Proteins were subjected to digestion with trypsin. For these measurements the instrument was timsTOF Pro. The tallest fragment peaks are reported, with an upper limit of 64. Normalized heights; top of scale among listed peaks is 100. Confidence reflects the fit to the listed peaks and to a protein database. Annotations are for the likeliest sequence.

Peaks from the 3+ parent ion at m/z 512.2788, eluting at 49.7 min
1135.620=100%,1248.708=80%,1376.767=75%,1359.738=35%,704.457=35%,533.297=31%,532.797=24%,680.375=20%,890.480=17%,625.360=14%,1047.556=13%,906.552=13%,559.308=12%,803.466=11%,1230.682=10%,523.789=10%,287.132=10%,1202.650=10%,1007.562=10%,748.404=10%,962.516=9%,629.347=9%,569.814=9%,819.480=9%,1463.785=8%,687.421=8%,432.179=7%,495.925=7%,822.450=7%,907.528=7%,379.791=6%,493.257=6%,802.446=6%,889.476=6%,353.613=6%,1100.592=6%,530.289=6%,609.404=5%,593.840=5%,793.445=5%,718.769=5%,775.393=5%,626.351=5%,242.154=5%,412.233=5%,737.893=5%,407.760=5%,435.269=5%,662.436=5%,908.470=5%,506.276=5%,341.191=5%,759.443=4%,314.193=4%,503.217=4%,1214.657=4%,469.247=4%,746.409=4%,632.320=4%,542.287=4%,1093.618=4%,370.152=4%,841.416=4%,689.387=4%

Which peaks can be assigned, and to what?
287.132 -> b3, 314.193 -> y2-NH3, 506.276 -> prec-H2O+++, 523.789 -> y9-H2O++, 532.797 -> y9++, 533.297 -> y9++ 13C, 559.308 -> y10-H2O++, 680.375 -> y12-NH3++, 687.421 -> y5-NH3, 704.457 -> y5, 802.446 -> y6-NH3, 819.480 -> y6, 889.476 -> y7-NH3, 1007.562 -> y8, 1047.556 -> y9-NH3, 1135.620 -> y10, 1230.682 -> y11-H2O, 1248.708 -> y11, 1359.738 -> y12-NH3, 1376.767 -> y12, 1463.785 -> y13

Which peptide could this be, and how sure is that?
ASQLAGTSDLLFRR (99%)